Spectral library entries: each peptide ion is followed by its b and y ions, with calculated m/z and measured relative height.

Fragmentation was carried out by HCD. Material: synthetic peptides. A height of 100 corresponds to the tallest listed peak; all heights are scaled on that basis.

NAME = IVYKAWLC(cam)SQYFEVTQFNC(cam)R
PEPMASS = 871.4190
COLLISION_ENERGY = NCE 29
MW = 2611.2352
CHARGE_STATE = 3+
# M/Z	abundance	assignment
175.119	11	y1
213.160	24	b2
335.150	9	y2
376.223	5	b3
413.187	6	y6++
449.193	24	y3
575.355	9	b5
596.261	60	y4
625.324	8	b10++
706.855	11	b11++
724.320	41	y5
761.434	16	b6
780.389	5	b12++
825.367	100	y6
874.519	20	b7
924.436	60	y7
1034.549	16	b8
1053.478	56	y8
1121.581	7	b9
1200.547	64	y9
1200.549	64	y18++
1249.640	22	b10
1363.610	21	y10
1412.703	8	b11
1688.814	7	b13

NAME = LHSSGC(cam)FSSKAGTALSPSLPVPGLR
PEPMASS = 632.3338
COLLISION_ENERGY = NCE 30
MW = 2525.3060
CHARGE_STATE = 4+
# M/Z	abundance	assignment
175.119	7	y1
221.642	5	y4++
251.150	15	b2
319.703	12	y6++
376.245	3	y7++
442.277	30	y4
468.287	11	y9++
531.256	2	b16+++
541.346	3	y5
638.398	100	y6
642.266	2	b6
660.804	3	b13++
696.322	10	b14++
752.864	12	b15++
796.380	20	b16++
838.515	6	y8
844.907	3	b17++
888.423	6	b18++
935.567	9	y9

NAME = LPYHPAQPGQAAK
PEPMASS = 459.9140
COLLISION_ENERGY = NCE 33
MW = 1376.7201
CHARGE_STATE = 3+
# M/Z	abundance	assignment
147.113	18	y1
211.144	5	b2
218.150	11	y2
286.164	22	y6++
289.187	12	y3
304.663	1	b5++
340.182	2	b6++
374.207	1	b3
404.211	2	b7++
417.246	4	y4
434.238	10	y9++
474.267	15	y5
481.248	1	b9++
502.767	22	y10++
511.266	14	b4
545.277	1	b10++
571.320	100	y6
584.299	6	y11++
608.319	1	b5
632.825	18	y12++
679.356	8	b6
699.378	5	y7
770.416	7	y8
807.415	4	b7
867.468	67	y9
1004.527	3	y10

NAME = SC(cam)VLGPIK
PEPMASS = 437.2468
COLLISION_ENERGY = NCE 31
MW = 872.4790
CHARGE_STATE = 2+
# M/Z	abundance	assignment
147.113	19	y1
248.070	69	b2
260.197	4	y2
347.138	16	b3
357.250	28	y3
393.731	4	y7++
414.271	82	y4
460.222	1	b4
517.244	2	b5
527.355	75	y5
614.297	1	b6
626.424	100	y6
786.454	8	y7

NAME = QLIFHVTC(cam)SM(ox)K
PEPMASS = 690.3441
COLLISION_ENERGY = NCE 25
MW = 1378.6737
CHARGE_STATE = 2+
# M/Z	abundance	assignment
147.113	31	y1
242.150	98	b2
294.148	10	y2
355.234	69	b3
513.231	48	y8++
541.211	10	y4
569.773	37	y9++
642.259	74	y5
738.430	14	b6
741.327	54	y6
878.386	91	y7
1025.454	100	y8
1138.538	51	y9

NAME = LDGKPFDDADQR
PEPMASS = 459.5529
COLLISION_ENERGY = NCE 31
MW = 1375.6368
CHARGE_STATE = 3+
# M/Z	abundance	assignment
175.119	10	y1
229.118	9	b2
245.124	6	y4++
303.178	75	y2
360.151	6	y6++
387.195	1	b7++
414.235	1	b4
418.204	9	y3
433.686	1	y7++
482.212	35	y8++
489.242	17	y4
537.741	1	b10++
546.259	4	y9++
574.770	6	y10++
604.269	18	y5
632.284	14	y11++
658.356	1	b6
719.295	18	y6
866.364	16	y7
888.410	1	b8
963.417	100	y8

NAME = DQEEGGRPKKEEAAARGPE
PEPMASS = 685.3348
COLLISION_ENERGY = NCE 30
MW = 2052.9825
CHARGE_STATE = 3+
# M/Z	abundance	assignment
148.060	4	y1
244.093	45	b2
373.135	13	b3
502.178	3	b4
529.267	21	y10++
529.273	21	y5
563.286	20	b10++
600.310	11	y6
627.807	13	b11++
641.841	11	y12++
671.347	19	y7
692.329	15	b12++
727.847	9	b13++
748.402	10	y14++
763.366	4	b14++
772.322	8	b7
776.913	53	y15++
800.390	14	y8
841.434	65	y16++
876.935	4	b16++
905.956	100	y17++
929.432	17	y9
997.470	4	b9

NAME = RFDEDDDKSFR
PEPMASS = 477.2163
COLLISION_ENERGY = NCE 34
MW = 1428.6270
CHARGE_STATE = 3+
# M/Z	abundance	assignment
175.119	20	y1
269.161	13	y4++
304.177	5	b2
322.187	16	y2
326.674	22	y5++
384.188	9	y6++
409.219	100	y3
419.204	40	b3
441.701	3	y7++
506.223	2	y8++
537.314	22	y4
548.246	20	b4
554.731	2	b9++
563.736	1	y9++
628.265	1	b10++
637.270	1	y10++
652.341	11	y5
663.273	33	b5
767.368	5	y6
778.300	39	b6
882.395	2	y7
893.327	18	b7
1126.465	1	y9

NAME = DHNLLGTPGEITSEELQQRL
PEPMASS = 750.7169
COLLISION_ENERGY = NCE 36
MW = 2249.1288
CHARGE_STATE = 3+
# M/Z	abundance	assignment
127.050	1	b2++
132.102	8	y1
253.093	63	b2
288.203	33	y2
367.136	66	b3
416.262	47	y3
424.717	2	b8++
453.227	6	b9++
480.220	97	b4
517.749	7	b10++
544.320	69	y4
552.288	2	y9++
574.291	5	b11++
593.304	64	b5
624.815	3	b12++
650.326	34	b6
657.404	47	y5
673.352	5	y11++
750.389	17	y13++
751.373	100	b7
786.447	48	y6
905.448	6	b9
915.489	29	y7
1002.521	55	y8
1034.490	29	b10
1103.569	59	y9
1147.574	5	b11
1216.653	10	y10

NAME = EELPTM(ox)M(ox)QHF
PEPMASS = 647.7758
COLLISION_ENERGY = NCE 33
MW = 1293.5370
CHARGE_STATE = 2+
# M/Z	abundance	assignment
166.086	5	y1
259.092	100	b2
303.145	15	y2
363.141	1	y5++
372.177	3	b3
413.665	3	y6++
431.204	4	y3
462.191	93	y7++
518.733	15	y8++
578.239	10	y4
725.275	13	y5
826.322	21	y6
923.375	73	y7
1036.459	7	y8